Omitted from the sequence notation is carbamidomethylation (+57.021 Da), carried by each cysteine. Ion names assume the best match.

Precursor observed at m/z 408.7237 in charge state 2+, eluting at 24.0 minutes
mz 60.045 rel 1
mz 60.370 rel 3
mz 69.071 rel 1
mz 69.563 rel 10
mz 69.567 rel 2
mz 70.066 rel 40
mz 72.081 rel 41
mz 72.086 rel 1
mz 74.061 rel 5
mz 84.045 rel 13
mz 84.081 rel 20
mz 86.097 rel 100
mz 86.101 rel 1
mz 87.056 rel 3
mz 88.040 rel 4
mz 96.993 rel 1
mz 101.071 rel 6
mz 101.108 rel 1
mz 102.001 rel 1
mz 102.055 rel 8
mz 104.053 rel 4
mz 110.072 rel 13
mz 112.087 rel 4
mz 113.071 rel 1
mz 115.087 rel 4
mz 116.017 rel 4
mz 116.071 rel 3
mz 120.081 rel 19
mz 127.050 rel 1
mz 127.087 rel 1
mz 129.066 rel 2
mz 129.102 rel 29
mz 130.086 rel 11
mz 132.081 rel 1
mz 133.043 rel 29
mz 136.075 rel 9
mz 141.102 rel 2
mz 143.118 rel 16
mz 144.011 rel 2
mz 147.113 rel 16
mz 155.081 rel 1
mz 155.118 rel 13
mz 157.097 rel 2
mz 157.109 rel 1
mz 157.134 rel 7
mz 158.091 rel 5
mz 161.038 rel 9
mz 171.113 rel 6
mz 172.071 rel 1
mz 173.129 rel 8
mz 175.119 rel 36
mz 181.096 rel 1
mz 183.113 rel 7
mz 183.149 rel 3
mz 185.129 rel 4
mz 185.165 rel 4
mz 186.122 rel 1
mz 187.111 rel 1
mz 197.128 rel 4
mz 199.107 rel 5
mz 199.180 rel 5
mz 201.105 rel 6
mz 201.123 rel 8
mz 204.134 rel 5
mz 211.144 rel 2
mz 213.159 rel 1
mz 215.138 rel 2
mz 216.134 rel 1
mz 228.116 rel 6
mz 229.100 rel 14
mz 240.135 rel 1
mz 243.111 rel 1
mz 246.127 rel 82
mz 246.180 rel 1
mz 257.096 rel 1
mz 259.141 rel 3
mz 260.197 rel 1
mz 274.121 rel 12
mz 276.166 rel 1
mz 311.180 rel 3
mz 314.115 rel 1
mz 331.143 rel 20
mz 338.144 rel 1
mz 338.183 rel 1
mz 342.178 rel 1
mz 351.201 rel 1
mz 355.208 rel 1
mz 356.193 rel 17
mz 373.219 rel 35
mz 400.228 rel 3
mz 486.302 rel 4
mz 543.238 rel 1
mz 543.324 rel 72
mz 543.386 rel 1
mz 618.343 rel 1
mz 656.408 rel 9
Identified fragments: {"70.066": "Imm-P", "74.061": "Imm-T", "86.097": "Imm-L/I", "112.087": "Imm-R-NH3", "133.043": "a1", "143.118": "internal-LG-CO", "157.109": "y1-H2O", "158.091": "y1-NH3", "171.113": "internal-LG", "175.119": "y1", "181.096": "internal-PT-H2O", "183.149": "internal-IP-CO", "199.107": "internal-PT", "211.144": "internal-IP", "246.127": "a2", "259.141": "y2-NH3", "274.121": "b2", "276.166": "y2", "331.143": "b3", "355.208": "y3-H2O", "356.193": "y3-NH3", "373.219": "y3", "486.302": "y4", "543.324": "y5", "656.408": "y6"}
Assignment: CLGIPTR 0.99
Mods: only the fixed ones; Formula: C34H61N11O10S; Calculated monoisotopic mass: 815.4324 Da; Precursor error: +0.6 ppm; Order taken from the database: none

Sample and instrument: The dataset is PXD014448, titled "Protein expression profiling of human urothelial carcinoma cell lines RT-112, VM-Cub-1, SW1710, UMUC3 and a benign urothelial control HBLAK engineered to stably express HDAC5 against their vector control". Sample from Homo sapiens. The protein sample was treated with trypsin for digestion. Mass spectrometer Q Exactive, fragmentation HCD.